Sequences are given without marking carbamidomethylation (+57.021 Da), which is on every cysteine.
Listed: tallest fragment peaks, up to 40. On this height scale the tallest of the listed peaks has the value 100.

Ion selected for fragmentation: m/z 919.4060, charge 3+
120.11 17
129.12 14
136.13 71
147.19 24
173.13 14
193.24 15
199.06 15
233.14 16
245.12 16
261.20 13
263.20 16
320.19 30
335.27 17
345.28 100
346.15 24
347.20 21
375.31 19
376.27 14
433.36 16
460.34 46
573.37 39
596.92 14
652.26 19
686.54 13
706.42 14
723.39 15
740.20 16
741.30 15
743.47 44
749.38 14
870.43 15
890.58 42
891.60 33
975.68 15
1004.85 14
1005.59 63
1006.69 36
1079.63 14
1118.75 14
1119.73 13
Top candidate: GNYGYNAATDEYGDM[+15.9949]IDFGILDPTK
Assignment confidence: very likely
Elemental formula: C121H174N28O44S
Calculated monoisotopic mass: 2755.1959 Da
Share of listed intensity explained: 60%
Bonds covered: 10 of 24
Order not shown by the fragments: G1-Y3, G4-M15, P23-T24
Interpreted peaks: y1 = 147.19; y3 = 345.28; y3²⁺ = 173.13; y4 = 460.34; y5 = 573.37; y6 = 686.54; y7 = 743.47; y8 = 890.58; y9 = 1005.59; y10 = 1118.75; b3 = 335.27; y1-H2O = 129.12; b6-NH3 = 652.26; b7-NH3 = 723.39; imm. F = 120.11; imm. Y = 136.13; y9 13C = 1006.69

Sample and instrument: Sample organism: Buchnera aphidicola str. APS (Acyrthosiphon pisum). Sample conditions: strain: APS (symbiont of Acyrthosiphon pisum); material: Buchnera cells isolated from pea aphids; host: Acyrthosiphon pisum line LSR1, 4th instar. The protease used was trypsin. Recorded on Orbitrap Fusion. MS2 resolution: low (0.5 m/z tolerance).